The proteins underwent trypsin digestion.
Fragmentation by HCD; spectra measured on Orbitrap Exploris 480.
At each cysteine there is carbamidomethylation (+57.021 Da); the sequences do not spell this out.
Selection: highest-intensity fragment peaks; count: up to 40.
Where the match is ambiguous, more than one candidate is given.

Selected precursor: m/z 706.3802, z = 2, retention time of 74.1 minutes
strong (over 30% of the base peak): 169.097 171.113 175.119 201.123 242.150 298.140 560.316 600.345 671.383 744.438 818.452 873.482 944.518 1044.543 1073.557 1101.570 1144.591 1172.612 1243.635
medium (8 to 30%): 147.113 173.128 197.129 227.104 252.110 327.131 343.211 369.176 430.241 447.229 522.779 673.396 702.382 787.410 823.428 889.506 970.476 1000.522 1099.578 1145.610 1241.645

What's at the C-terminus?
Arginine [R].

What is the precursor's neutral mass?
It is 1410.746 Da, since (m/z − 1.00728) × 2 gives that value.

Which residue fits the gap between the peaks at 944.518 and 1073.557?
Here the gap is 129.039, a match for glutamate (E) with its residue mass of 129.043.

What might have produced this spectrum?
VAPAEAEAILANSR
P(correct): 0.99

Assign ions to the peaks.
175.12,y1+
447.23,y4+
560.32,y5+
673.40,y6+
744.44,y7+
873.48,y8+
944.52,y9+
1073.56,y10+
1144.59,y11+
1241.65,y12+
171.11,b2+
298.14,internal PAE
369.18,internal APAE
Looks chimeric with: AVAAGPEFAGLSPAR (2+), giving b3+ 242.15, y3+ 343.21, y4+ 430.24, y6+ 600.35, y7+ 671.38, y8+ 818.45, y10+ 1044.54, y11+ 1101.57, y13+ 1243.64